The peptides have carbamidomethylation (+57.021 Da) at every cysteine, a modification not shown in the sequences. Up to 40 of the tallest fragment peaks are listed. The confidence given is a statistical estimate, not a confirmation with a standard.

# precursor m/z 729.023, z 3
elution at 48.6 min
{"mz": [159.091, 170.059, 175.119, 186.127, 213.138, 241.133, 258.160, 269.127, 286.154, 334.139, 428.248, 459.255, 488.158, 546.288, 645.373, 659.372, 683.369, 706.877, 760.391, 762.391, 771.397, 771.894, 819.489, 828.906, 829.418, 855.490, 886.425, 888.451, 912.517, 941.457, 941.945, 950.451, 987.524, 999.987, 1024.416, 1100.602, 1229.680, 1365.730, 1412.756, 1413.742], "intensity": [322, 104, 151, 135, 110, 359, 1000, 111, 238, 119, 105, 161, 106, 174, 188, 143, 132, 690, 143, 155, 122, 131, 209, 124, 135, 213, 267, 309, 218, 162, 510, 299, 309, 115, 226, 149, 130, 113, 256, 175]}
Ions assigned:
- 760.39: y6
- 888.45: y7 +Q
- 987.52: y8 +V
- 1100.60: y9 +I
- 1412.76: y13
- 706.88: y13++
- 771.40: y14++ +E
- 828.91: y15++ +D
- 886.43: y16++ +D
- 950.45: y17++ +Q
- 999.99: y18++ +V
- 286.15: b2 +WV
- 762.39: y14-H2O++
- 941.46: y17-H2O++
- 941.95: y17-NH3++
- 258.16: a2
- 488.16: int(QDDE)
- 159.09: imm. W
- 771.89: y14++ iso1
Interpretation: WVQDDEPSGAIVQDNRLDK - 0.99
PTMs: none
Theoretical neutral mass: 2184.0447 Da
Protein match: Ubiquitin carboxyl-terminal hydrolase (100113979, A0A7M7GH14)
Position in protein: 58-76
Neutral mass: 2184.047 Da
Order not shown by the fragments: P7-A10, D14-K19
Probably mixed in: LKVNAGHVPGADLGPVISPQSK (3+), giving y4 459.26, y5 546.29, y6 659.37, y8 855.49, y9 912.52, y14 1365.73

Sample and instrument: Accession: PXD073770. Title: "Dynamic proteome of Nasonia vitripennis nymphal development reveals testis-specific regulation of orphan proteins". Sampled organism(s): Nasonia vitripennis. Protease used: trypsin. The measurements were made on Q Exactive HF.